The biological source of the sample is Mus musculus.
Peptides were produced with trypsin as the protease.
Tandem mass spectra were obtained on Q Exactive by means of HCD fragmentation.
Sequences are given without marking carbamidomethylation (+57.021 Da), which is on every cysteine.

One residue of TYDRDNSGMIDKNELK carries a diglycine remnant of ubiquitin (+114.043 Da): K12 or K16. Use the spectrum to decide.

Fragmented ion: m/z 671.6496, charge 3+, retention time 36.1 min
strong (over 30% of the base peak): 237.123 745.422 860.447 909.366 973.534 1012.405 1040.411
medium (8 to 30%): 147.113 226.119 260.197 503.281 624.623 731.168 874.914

The ions y1 at 147.113 and y2 at 260.197 fit K12 and not K16. The location is K12: TYDRDNSGMIDK[GG]NELK.

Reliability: almost certain
Interpreted peaks:
147.11: y1
237.12: a2
260.20: y2
503.28: y4
745.42: y5
860.45: y6
874.91: y14++
909.37: b8
973.53: y7
1040.41: b9